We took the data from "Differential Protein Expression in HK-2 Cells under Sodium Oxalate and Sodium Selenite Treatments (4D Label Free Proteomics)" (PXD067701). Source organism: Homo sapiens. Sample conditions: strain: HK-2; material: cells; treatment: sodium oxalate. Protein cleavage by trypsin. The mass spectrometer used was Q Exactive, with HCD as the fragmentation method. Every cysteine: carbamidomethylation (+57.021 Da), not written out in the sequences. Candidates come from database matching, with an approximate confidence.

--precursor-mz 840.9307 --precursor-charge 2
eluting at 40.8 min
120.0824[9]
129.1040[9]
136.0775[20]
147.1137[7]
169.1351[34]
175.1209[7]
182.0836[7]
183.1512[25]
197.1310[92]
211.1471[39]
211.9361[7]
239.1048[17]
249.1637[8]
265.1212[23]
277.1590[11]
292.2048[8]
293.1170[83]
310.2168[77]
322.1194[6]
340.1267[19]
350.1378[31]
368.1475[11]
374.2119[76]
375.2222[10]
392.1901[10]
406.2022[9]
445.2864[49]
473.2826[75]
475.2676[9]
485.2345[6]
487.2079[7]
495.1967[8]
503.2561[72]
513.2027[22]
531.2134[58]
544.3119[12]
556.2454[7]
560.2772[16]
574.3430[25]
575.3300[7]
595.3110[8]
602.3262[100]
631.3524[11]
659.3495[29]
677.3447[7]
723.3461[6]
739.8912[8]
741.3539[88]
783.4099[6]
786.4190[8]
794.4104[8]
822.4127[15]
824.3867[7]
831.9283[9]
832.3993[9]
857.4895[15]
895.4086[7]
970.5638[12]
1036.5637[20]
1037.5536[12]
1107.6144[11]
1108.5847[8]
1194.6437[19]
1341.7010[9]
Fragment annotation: y1 +R (175.1209), y6 (786.4190), y8 +LA (970.5638), y9 +H (1107.6144), y10 +S (1194.6437), y11 +F (1341.7010), y12++ +H (739.8912), y13++ +S (783.4099), b3 +DSH (340.1267), b7 (824.3867), b8 +A (895.4086), b3-H2O (322.1194), parent-H2O++ (831.9283), parent-NH3++ (832.3993), imm F (120.0824)
Leading candidate: DSHFSHLAWINTPR 90%
Modifications: none
Molecular formula: C76H109N23O21
Calculated monoisotopic mass: 1679.8168 Da
Explained intensity: 10%
Backbone bonds with an ion: 9 of 13
Source protein: Thioredoxin-dependent peroxide reductase, mitochondrial (PRDX3, P30048)
Position in protein: 135-148
Taxon: Homo sapiens
Neutral mass: 1679.847 Da
Order not shown by the fragments: W9-P13